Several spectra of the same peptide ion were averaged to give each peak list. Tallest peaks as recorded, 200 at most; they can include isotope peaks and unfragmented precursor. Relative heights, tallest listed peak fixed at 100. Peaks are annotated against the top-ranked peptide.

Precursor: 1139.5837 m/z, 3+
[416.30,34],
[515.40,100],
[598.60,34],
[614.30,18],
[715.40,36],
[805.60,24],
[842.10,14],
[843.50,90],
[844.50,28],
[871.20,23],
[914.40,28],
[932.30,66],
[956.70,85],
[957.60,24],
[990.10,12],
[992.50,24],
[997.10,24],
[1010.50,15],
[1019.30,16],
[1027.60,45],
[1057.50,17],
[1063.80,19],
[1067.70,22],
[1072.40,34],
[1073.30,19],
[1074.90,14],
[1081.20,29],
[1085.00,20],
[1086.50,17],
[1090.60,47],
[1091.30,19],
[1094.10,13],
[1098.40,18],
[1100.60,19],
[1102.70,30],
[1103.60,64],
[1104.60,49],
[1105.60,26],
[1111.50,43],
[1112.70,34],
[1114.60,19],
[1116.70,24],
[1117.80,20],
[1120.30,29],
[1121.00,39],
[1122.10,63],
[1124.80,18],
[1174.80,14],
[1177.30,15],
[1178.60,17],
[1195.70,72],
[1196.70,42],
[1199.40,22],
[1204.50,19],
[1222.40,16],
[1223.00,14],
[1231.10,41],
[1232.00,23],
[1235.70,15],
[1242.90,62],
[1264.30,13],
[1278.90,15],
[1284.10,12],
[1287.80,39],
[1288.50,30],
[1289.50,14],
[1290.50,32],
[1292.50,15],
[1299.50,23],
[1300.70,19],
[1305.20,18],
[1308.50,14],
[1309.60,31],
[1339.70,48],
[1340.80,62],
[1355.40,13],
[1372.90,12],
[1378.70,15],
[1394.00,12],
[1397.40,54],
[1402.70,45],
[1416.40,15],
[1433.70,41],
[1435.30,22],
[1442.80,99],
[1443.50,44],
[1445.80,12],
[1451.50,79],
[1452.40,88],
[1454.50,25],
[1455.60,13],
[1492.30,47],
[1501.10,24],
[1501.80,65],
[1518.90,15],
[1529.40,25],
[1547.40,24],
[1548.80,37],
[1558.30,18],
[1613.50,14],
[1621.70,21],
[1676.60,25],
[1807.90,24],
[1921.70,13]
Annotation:
515.40 y4
1442.80 b27-H2O++
843.50 y7
956.70 y8
1451.50 b27++
1195.70 y11
1242.90 y23++
1492.30 b28-H2O++
1090.60 b10
1027.60 y9
1111.50 b20++
1196.70 y11 isotope
1231.10 b23++
1121.00 y20++
1287.80 b24++
1548.80 b29-H2O++
715.40 y6
598.60 y11++
416.30 y3
1309.60 y12
1102.70 b20-H2O++
844.50 y7 isotope
914.40 b8-H2O
1807.90 b16
992.50 y18++
997.10 b18++
957.60 y8 isotope
1501.10 b28++
805.60 y15++
871.20 y16++
1621.70 b30++
614.30 y5
Candidates: {"YTLEQALLSASQEIEMNADNPAAIQTVVLQR": "99%"}
Explained intensity: 43% | Bond coverage: 17 of 30

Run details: Source species: Rattus norvegicus. Fragmentation mode: CID. MS2 resolution: low (0.5 m/z tolerance).